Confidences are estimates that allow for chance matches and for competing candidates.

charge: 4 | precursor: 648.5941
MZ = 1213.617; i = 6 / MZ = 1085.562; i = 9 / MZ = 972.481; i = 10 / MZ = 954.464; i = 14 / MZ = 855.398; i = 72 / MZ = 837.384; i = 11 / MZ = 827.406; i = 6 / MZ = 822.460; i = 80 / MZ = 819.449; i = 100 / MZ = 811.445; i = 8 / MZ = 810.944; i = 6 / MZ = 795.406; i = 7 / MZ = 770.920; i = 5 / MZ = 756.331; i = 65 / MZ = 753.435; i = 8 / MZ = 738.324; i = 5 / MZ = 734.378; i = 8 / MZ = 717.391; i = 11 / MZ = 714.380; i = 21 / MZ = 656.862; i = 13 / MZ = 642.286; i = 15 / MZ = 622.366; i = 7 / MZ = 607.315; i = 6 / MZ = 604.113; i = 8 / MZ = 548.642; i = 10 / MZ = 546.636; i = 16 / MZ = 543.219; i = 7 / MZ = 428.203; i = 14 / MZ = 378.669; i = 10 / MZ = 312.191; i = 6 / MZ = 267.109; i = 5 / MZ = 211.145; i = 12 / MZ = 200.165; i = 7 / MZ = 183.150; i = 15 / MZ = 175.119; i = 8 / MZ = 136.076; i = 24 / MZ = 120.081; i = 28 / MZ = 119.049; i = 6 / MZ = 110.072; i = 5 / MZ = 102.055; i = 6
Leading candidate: EHFEVNVVPLTIQLTHQFFHR
Match confidence: 99%
Lower-ranked matches: none close
Formula: C121H179N33O31 | Calculated mass: 2590.3445 Da | From protein: Bridge-like lipid transfer protein family member 2 (BLTP2, Q14667) | Residues: 2004-2024 | Order taken from the database: E1-H2, F3-E4, T11-I12, T15-H16, Q17-H20
What each peak is: 819.45: y13 2+, 855.40: b7, 756.33: b6, 120.08: Imm-F, 714.38: y11 2+, 546.64: y13 3+, 183.15: internal PL-CO, 642.29: b5, 954.46: b8, 428.20: b7 2+, 211.15: internal PL, 837.38: b7-H2O, 378.67: b6 2+, 972.48: y7, 1085.56: y8, 175.12: y1, 734.38: y5, 543.22: b4, 312.19: internal PLT, 827.41: a7, 102.06: a1, 607.32: y9 2+, 1213.62: y9, 770.92: y12 2+, 738.32: b6-H2O, 110.07: Imm-H, 267.11: b2

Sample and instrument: This sample is of Homo sapiens origin. Sample details: strain: Jurkat; extract: K-GG peptide immunoprecipitation; method: SILAC triple labelling (light/medium/heavy), basic reversed-phase fractionation; fraction: basic reversed-phase fraction 4. Digested with trypsin. Ions fragmented via HCD.